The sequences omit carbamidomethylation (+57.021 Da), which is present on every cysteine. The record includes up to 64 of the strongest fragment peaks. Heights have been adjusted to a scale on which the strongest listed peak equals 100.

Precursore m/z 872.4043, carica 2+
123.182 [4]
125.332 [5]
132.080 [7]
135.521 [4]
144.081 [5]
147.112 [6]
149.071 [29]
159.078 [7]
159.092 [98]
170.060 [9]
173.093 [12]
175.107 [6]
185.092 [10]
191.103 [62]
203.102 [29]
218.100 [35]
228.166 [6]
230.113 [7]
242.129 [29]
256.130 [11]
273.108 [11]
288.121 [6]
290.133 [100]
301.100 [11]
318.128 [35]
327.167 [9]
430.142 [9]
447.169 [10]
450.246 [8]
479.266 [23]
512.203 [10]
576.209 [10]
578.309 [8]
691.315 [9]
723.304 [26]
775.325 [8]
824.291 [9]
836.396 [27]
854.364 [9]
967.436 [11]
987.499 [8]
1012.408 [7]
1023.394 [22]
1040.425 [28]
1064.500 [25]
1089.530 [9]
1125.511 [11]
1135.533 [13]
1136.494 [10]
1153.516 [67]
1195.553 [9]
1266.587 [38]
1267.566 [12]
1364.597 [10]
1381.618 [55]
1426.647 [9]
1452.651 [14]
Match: WMEEQAQHLIDATTA 99%
Modifications: none
Error: +0.4 ppm
Matched intensity: 61%
Bond coverage: 9 of 14
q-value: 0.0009
Neutral mass: 1742.794 Da
Peptide ends: one end was not made by the enzyme
Order not fixed by the main ion series: W1-M2, Q5-H8, T14-A15
Fragment annotation:
- 159.09: W immonium
- 173.09: y2-H2O
- 175.11: int. TT-CO
- 185.09: int. TT-H2O
- 191.10: y2
- 203.10: int. TT
- 288.12: int. DAT
- 290.13: a2
- 318.13: b2
- 447.17: b3
- 450.25: int. AQHL
- 512.20: b8-NH3^2+
- 576.21: b4
- 691.32: b11^2+
- 1023.39: b8-NH3
- 1040.43: b8
- 1125.51: a9
- 1136.49: b9-NH3
- 1153.52: b9
- 1266.59: b10
- 1364.60: b11-NH3
- 1381.62: b11
- 1452.65: b12

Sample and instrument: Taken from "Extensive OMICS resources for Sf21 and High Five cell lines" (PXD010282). The study covers Spodoptera frugiperda and Trichoplusia ni. Conditions of this sample: strain: High Five; material: cells; extract: tryptic peptides, high pH reversed-phase prefractionated; method: MaxQuant Andromeda peak list, HCD FTMS. Protease used: trypsin. Peaks come from MaxQuant's processed lists, in which most multiply charged fragments are given as 1+.